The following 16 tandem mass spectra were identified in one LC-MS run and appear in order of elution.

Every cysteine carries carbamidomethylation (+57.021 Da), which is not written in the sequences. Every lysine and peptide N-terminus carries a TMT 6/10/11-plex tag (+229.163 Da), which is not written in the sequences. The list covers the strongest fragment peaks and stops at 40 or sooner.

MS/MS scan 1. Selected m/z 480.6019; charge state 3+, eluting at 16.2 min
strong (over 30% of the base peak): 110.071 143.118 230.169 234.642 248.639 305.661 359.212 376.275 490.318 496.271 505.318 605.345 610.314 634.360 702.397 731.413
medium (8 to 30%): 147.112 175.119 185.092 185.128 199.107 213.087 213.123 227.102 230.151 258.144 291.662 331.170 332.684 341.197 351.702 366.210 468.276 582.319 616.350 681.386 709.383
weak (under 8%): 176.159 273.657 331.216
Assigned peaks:
376.275: y1
505.318: y2
634.360: y3
731.413: y4
366.210: y4++
359.212: b1
496.271: b2
248.639: b2++
610.314: b3
305.661: b3++
709.383: b4
616.350: y3-H2O
331.216: a1
468.276: a2
582.319: a3
681.386: a4
199.107: int PE-CO
227.102: int PE
110.071: immonium H
230.169: tag ion
Peptide matches:
1. EHNVPEEK, 99%
Modified residues: only the fixed ones
Molecular formula: C57[13C]8H104N14[15N]2O20
Precursor mass error: +1.2 ppm
Intensity explained: 64%
Order taken from the database: none

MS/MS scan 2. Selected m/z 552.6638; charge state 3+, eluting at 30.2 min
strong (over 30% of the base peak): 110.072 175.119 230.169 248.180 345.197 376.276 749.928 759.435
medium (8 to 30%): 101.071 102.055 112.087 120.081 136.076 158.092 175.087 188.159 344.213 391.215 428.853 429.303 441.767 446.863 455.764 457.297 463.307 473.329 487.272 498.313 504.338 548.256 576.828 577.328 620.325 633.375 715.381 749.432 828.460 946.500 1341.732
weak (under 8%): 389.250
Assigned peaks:
376.276: y1
504.338: y2
633.375: y3
455.764: b3++
576.828: b5++
101.071: immonium Q
102.055: immonium E
136.076: immonium Y
230.169: tag ion
577.328: b5++ iso1
Peptide matches:
1. KCYLEQK, 90%
Modified residues: only the fixed ones
Molecular formula: C66[13C]12H129N14[15N]3O19S
Precursor mass error: +0.6 ppm
Intensity explained: 27%
Order taken from the database: K1-Y3

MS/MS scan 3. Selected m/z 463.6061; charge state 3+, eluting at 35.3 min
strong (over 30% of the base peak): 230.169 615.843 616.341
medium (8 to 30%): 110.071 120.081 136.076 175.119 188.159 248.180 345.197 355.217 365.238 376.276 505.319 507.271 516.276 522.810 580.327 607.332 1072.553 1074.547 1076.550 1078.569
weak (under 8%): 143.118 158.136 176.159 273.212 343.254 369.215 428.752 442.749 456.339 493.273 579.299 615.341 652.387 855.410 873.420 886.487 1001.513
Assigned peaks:
376.276: y1
505.319: y2
652.387: y3
522.810: y6++
345.197: b1
369.215: b4++
442.749: b5++
507.271: b6++
110.071: immonium H
120.081: immonium F
230.169: tag ion
Peptide matches:
1. DVHRFEK, 90%
Modified residues: only the fixed ones
Molecular formula: C57[13C]8H103N15[15N]2O16
Precursor mass error: -0.9 ppm
Intensity explained: 29%
Order taken from the database: V2-R4

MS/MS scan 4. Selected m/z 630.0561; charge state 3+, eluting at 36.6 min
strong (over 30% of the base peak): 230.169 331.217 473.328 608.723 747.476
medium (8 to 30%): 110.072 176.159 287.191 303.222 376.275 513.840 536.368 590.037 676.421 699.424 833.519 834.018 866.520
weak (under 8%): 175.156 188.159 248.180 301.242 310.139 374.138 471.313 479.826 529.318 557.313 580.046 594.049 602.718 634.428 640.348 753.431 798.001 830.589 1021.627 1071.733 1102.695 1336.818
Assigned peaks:
376.275: y1
473.328: y2
830.589: y3
479.826: y4++
1071.733: y5
536.368: y5++
331.217: b1
557.313: b3
471.313: y4-NH3++
640.348: b4-CH4SO
753.431: b5-CH4SO
866.520: b6-CH4SO
303.222: a1
529.318: a3
608.723: precursor-CH4SO+++
374.138: int PEM(ox)
230.169: tag ion
Peptide matches:
1. TPEM(ox)IIQKPK, 99%
Modified residues: oxidation on M4
Molecular formula: C77[13C]12H153N16[15N]3O22S
Precursor mass error: -0.4 ppm
Intensity explained: 62%
Order taken from the database: P2-E3, M4-I5

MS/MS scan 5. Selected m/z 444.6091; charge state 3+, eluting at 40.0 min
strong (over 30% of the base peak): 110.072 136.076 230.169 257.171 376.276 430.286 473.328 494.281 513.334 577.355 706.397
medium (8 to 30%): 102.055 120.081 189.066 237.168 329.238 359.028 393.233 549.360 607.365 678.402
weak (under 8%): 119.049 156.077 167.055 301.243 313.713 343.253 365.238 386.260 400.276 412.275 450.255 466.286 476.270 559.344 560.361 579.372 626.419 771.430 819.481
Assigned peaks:
376.276: y1
513.334: y2
257.171: y2++
626.419: y3
313.713: y3++
329.238: b1
430.286: b2
577.355: b3
706.397: b4
819.481: b5
412.275: b2-H2O
559.344: b3-H2O
301.243: a1
549.360: a3
678.402: a4
102.055: immonium E
110.072: immonium H
120.081: immonium F
230.169: tag ion
Peptide matches:
1. VTFEIHK, 99%
Modified residues: only the fixed ones
Molecular formula: C57[13C]8H104N12[15N]2O15
Precursor mass error: +3.0 ppm
Intensity explained: 66%
Order taken from the database: none

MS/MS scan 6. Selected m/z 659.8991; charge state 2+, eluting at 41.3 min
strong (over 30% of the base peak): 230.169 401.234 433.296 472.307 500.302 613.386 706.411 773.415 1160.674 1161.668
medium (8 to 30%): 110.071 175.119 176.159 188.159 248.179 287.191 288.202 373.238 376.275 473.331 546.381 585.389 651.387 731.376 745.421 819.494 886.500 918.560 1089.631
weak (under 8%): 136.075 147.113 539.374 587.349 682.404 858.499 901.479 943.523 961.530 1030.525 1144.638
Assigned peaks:
376.275: y1
433.296: y2
546.381: y3
706.411: y4
819.494: y5
918.560: y6
287.191: b1
401.234: b2
500.302: b3
613.386: b4
773.415: b5
886.500: b6
943.523: b7
373.238: a2
472.307: a3
585.389: a4
745.421: a5
858.499: a6
651.387: precursor-NH3++
230.169: tag ion
Peptide matches:
1. GNVICLGK, 99%
Modified residues: only the fixed ones
Molecular formula: C52[13C]8H105N13[15N]2O15S
Precursor mass error: -0.6 ppm
Intensity explained: 68%
Order taken from the database: none
Probably co-isolated: GLESDVAELR (2+, m/z 659.36): y1 175.119, y2 288.202, y5 587.349, b5 731.376, b7 901.479, b8 1030.525

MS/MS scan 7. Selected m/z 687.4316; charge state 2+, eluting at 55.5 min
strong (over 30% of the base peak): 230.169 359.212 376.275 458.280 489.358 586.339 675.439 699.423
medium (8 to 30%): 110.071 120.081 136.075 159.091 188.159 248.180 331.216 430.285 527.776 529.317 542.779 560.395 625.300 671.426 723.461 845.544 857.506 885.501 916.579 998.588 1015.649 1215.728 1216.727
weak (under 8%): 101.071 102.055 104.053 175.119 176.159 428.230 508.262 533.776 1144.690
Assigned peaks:
376.275: y1
489.358: y2
675.439: y3
845.544: y5
916.579: y6
1015.649: y7
359.212: b1
458.280: b2
529.317: b3
586.339: b4
699.423: b5
885.501: b6
998.588: b7
331.216: a1
430.285: a2
671.426: a5
857.506: a6
428.230: int AGLW
102.055: immonium E
159.091: immonium W
230.169: tag ion
Peptide matches:
1. EVAGLWIK, 99%
Modified residues: only the fixed ones
Molecular formula: C60[13C]8H110N12[15N]2O15
Precursor mass error: +0.2 ppm
Intensity explained: 73%
Order taken from the database: none

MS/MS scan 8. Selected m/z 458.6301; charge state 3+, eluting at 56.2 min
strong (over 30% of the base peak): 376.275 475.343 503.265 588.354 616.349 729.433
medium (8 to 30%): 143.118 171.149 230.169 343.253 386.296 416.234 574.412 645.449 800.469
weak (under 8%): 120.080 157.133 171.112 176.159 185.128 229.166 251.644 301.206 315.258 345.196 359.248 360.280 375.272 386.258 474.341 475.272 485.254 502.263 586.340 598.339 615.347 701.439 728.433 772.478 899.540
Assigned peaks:
376.275: y1
475.343: y2
574.412: y3
645.449: y4
301.206: b1
416.234: b2
503.265: b3
616.349: b4
729.433: b5
800.469: b6
899.540: b7
359.248: y1-NH3
485.254: b3-H2O
598.339: b4-H2O
475.272: a3
588.354: a4
701.439: a5
772.478: a6
143.118: int AV-CO
157.133: int LA-CO
171.112: int AV
185.128: int LA
230.169: tag ion
Peptide matches:
1. ADSLLAVVK, 99%
Modified residues: only the fixed ones
Molecular formula: C57[13C]8H114N12[15N]2O17
Precursor mass error: -0.8 ppm
Intensity explained: 89%
Order taken from the database: none

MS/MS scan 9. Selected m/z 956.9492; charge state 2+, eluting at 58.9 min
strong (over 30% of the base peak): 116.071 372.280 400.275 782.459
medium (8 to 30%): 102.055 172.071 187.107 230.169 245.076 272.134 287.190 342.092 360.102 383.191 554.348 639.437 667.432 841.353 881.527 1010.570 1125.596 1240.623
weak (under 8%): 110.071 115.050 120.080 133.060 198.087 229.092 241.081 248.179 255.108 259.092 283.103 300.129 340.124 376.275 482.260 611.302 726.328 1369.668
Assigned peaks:
116.071: y1
187.107: y2
287.190: b1
400.275: b2
554.348: b4
667.432: b5
782.459: b6
881.527: b7
1010.570: b8
1125.596: b9
1240.623: b10
1369.668: b11
372.280: a2
639.437: a5
115.050: int GG
172.071: int GGG
229.092: int GGGG
241.081: int EE-H2O
245.076: int ED
259.092: int EE
342.092: int EDD-H2O
360.102: int EDD
383.191: int PGLD
482.260: int PGLDV
611.302: int PGLDVE
102.055: immonium E
230.169: tag ion
Peptide matches:
1. GIPGLDVEDDEEGGGGAP, 99%
Modified residues: only the fixed ones
Molecular formula: C77[13C]4H126N19[15N]O33
Precursor mass error: -3.3 ppm
Intensity explained: 87%
Order taken from the database: P3-G4, E12-G16

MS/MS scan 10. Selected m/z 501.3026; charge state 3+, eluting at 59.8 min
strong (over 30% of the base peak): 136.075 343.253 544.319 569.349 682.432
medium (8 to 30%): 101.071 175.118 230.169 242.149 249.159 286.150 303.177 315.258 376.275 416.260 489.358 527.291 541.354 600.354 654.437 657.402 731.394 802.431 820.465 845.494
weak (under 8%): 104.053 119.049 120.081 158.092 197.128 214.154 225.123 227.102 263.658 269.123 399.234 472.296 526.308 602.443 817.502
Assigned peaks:
175.118: y1
303.177: y2
416.260: y3
544.319: y4
657.402: y5
820.465: y6
343.253: b1
569.349: b3
682.432: b4
845.494: b5
158.092: y1-NH3
286.150: y2-NH3
399.234: y3-NH3
526.308: y4-H2O
527.291: y4-NH3
315.258: a1
541.354: a3
654.437: a4
817.502: a5
214.154: int IQ-CO
227.102: int PE
242.149: int IQ
101.071: immonium Q
136.075: immonium Y
230.169: tag ion
Peptide matches:
1. LPEIYIQLQR, 99%
Modified residues: only the fixed ones
Molecular formula: C67[13C]4H117N16[15N]O18
Precursor mass error: -0.5 ppm
Intensity explained: 81%
Order taken from the database: P2-E3
Probably co-isolated: EIQMAVLLK (3+, m/z 501.65): y1 376.275, b2 472.296, y2 489.358, b3 600.354, y3 602.443, b4 731.394, b5 802.431

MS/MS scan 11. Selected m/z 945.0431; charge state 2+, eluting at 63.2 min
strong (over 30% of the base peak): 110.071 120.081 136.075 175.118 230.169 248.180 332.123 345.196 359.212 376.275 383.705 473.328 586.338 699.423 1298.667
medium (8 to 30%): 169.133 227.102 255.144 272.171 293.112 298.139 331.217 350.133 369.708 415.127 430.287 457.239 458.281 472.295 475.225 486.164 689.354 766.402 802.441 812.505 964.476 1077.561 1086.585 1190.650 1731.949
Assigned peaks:
175.118: y1
272.171: y2
964.476: y10
1077.561: y11
1190.650: y12
359.212: b1
472.295: b2
586.338: b3
699.423: b4
812.505: b5
255.144: y2-NH3
331.217: a1
120.081: immonium F
230.169: tag ion
Peptide matches:
1. ELNLILTTGGTGFAPR, 99%
Modified residues: only the fixed ones
Molecular formula: C82[13C]4H142N21[15N]O25
Precursor mass error: +5.0 ppm
Intensity explained: 38%
Order taken from the database: T7-A14

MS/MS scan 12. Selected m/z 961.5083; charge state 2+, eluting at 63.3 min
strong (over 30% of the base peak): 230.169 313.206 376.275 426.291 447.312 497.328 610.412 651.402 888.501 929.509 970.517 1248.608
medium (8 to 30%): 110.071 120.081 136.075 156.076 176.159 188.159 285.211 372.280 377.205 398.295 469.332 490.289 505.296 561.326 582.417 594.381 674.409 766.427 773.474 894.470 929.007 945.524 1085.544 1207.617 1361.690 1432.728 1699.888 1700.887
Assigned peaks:
376.275: y1
447.312: y2
594.381: y3
651.402: y4
766.427: y5
970.517: y7
1085.544: y8
1248.608: y9
1361.690: y10
1432.728: y11
377.205: b1
490.289: b2
561.326: b3
674.409: b4
426.291: b2-CH4SO
497.328: b3-CH4SO
610.412: b4-CH4SO
773.474: b5-CH4SO
888.501: b6-CH4SO
945.524: b7-CH4SO
1207.617: b9-CH4SO
929.509: precursor-CH4SO++
120.081: immonium F
136.075: immonium Y
230.169: tag ion
Peptide matches:
1. M(ox)LAIYDGFDGFAK, 99%
Modified residues: oxidation on M1
Molecular formula: C84[13C]8H138N16[15N]2O24S
Precursor mass error: -2.1 ppm
Intensity explained: 79%
Order taken from the database: G7-F8

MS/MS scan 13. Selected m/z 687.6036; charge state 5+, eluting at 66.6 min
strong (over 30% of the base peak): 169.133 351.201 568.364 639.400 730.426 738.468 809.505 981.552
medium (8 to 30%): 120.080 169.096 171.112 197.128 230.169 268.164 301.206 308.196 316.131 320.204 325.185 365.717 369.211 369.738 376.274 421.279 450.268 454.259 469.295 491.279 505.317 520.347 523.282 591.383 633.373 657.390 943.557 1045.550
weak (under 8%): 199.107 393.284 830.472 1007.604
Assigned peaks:
376.274: y1
505.317: y2
633.373: y3
730.426: y4
365.717: y4++
1045.550: y7
523.282: y7++
301.206: b1
469.295: b3
568.364: b4
639.400: b5
738.468: b6
809.505: b7
1007.604: b9
981.552: y7-CH4SO
491.279: y7-CH4SO++
169.096: int PA
169.133: int PV-CO
171.112: int AV
197.128: int PV
199.107: int PT
268.164: int PAV
308.196: int PPI
316.131: int PAM(ox)
325.185: int PVQ
369.211: int VAPT
421.279: int PPII
520.347: int PPIIV
591.383: int PPIIVA
230.169: tag ion
Peptide matches:
1. APAVAVAPTPVQPPIIVAPVATVPAM(ox)PQEK, 90%
Modified residues: oxidation on M26
Molecular formula: C153[13C]8H267N35[15N]2O42S
Precursor mass error: -0.2 ppm
Intensity explained: 86%
Order taken from the database: P2-A3, P8-T9, P10-V23, P24-M26

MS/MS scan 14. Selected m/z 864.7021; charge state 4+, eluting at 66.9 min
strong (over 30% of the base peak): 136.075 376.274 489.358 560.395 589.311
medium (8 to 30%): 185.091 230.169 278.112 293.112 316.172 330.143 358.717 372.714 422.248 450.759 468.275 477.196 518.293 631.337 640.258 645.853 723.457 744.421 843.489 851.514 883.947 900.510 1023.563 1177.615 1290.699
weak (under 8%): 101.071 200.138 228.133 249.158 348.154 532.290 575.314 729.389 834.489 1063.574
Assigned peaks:
376.274: y1
489.358: y2
560.395: y3
723.457: y4
851.514: y5
1023.563: y7
468.275: b2
631.337: b3
316.172: b3++
744.421: b4
372.714: b4++
843.489: b5
422.248: b5++
900.510: b6
450.759: b6++
1063.574: b7
532.290: b7++
1177.615: b8
589.311: b8++
1290.699: b9
645.853: b9++
883.947: b13++
834.489: y5-NH3
729.389: b11-NH3++
185.091: int PS
200.138: int NL-CO
228.133: int NL
278.112: int YN
293.112: int YE
330.143: int PSY-H2O
348.154: int PSY
477.196: int PSYE
640.258: int PSYEY
101.071: immonium Q
136.075: immonium Y
230.169: tag ion
Peptide matches:
1. THYIVGYNLPSYEYLYNLGDQYALK, 99%
Modified residues: only the fixed ones
Molecular formula: C158[13C]8H241N33[15N]2O45
Precursor mass error: -1.8 ppm
Intensity explained: 96%
Order taken from the database: T1-H2, P10-E13, Y14-L18, G19-D20

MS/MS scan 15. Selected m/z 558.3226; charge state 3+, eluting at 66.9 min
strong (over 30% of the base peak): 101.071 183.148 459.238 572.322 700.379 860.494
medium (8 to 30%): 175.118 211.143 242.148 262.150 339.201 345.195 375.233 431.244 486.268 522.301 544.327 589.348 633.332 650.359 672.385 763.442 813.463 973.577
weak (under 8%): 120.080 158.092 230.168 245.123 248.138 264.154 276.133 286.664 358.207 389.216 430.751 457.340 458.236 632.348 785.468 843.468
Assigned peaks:
175.118: y1
262.150: y2
375.233: y3
522.301: y4
650.359: y5
763.442: y6
860.494: y7
430.751: y7++
973.577: y8
345.195: b1
459.238: b2
572.322: b3
700.379: b4
813.463: b5
158.092: y1-NH3
245.123: y2-NH3
358.207: y3-NH3
632.348: y5-H2O
633.332: y5-NH3
843.468: y7-NH3
431.244: a2
544.327: a3
672.385: a4
785.468: a5
183.148: int LP-CO
211.143: int LP
242.148: int LQ
248.138: int QF-CO
276.133: int QF
339.201: int QLP
389.216: int LQF
486.268: int PLQF
101.071: immonium Q
120.080: immonium F
230.168: tag ion
Peptide matches:
1. DNLQLPLQFLSR, 99%
Modified residues: only the fixed ones
Molecular formula: C73[13C]4H126N19[15N]O21
Precursor mass error: -3.1 ppm
Intensity explained: 94%
Order taken from the database: none

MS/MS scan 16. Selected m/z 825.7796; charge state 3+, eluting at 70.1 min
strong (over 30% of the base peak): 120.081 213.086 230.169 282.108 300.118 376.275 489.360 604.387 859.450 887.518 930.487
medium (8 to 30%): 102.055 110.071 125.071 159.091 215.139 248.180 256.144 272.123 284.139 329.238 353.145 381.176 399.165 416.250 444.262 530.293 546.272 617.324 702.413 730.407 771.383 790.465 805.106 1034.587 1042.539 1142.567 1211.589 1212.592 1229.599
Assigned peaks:
376.275: y1
489.360: y2
604.387: y3
790.465: y4
887.518: y5
444.262: y5++
1034.587: y6
416.250: b1
530.293: b2
617.324: b3
730.407: b4
859.450: b5
930.487: b6
1142.567: b8
1229.599: b9
1211.589: b9-H2O
702.413: a4
213.086: int PD
256.144: int PW-CO
282.108: int PDS-H2O
284.139: int PW
300.118: int PDS
399.165: int PWD
102.055: immonium E
120.081: immonium F
159.091: immonium W
230.169: tag ion
1212.592: b9-H2O iso1
Peptide matches:
1. WNSLEAPDSVLFPWDLK, 99%
Modified residues: only the fixed ones
Molecular formula: C112[13C]8H177N23[15N]2O31
Precursor mass error: -3.3 ppm
Intensity explained: 87%
Order taken from the database: P7-D8, V10-L11

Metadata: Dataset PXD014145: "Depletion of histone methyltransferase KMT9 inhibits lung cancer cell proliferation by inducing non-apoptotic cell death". Species of origin: Homo sapiens. Cells lysed in RapiGest/HEPES, reduced (DTT), alkylated (iodoacetamide), two-step trypsin digestion, iST desalting, TMT-10plex labelling, high-pH reversed-phase fractionation; nanoLC C18 on Q Exactive Plus, DDA top-10. Experimental condition: strain: A549; material: cells; time: 3 days after transfection; medium: DMEM with 10% fetal calf serum; mixed conditions: siControl and siKMT9alpha knock-down, 4 replicates each. The protease here was trypsin. MS/MS fragmentation: HCD.